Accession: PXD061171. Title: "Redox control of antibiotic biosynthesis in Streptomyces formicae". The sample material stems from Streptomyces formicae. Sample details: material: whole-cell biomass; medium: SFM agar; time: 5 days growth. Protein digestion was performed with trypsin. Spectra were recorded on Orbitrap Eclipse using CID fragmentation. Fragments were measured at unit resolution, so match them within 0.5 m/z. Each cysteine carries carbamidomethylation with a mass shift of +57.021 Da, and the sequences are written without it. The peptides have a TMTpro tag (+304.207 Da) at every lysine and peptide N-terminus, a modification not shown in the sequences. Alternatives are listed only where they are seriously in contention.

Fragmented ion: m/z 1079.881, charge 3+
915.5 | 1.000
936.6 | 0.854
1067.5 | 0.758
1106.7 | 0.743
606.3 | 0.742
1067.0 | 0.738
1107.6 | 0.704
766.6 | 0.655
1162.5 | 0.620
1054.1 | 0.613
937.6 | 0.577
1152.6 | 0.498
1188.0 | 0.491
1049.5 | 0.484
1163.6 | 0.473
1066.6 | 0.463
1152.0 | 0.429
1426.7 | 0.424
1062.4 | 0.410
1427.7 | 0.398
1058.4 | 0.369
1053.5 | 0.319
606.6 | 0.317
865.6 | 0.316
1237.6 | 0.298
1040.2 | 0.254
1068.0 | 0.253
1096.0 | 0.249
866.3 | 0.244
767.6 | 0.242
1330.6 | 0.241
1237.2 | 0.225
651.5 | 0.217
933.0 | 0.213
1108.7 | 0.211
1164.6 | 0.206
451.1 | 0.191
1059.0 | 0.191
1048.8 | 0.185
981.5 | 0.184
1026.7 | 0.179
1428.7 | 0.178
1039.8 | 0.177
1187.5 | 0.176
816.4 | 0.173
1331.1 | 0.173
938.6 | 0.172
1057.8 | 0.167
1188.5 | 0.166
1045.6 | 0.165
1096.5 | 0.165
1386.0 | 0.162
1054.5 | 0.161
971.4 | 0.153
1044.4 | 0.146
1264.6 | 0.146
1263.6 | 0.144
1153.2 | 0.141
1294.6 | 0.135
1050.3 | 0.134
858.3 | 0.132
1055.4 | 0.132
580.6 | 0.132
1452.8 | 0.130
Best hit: INDDEGTITYFDSENIGIAVDAEK
Assignment confidence: 90%
Matched intensity: 38%; Backbone bonds with an ion: 10 of 23; Protein: Dihydrolipoamide acetyltransferase component of pyruvate dehydrogenase complex (KY5_2166, A0A291Q6W9); Location: 433-456
Explained peaks: 451.1 [y_1], 580.6 [y_2], 651.5 [y_3], 766.6 [y_4], 865.6 [y_5], 936.6 [y_6], 1106.7 [y_8], 1162.5 [b_8], 1263.6 [b_9], 1426.7 [b_10], 1067.0 [b_16^2], 1152.0 [b_18^2], 1187.5 [b_19^2], 1294.6 [b_21^2], 1049.5 [y_7 or b_7], 767.6 [y_4 isotope], 937.6 [y_6 isotope], 1163.6 [b_8 isotope], 1427.7 [b_10 isotope]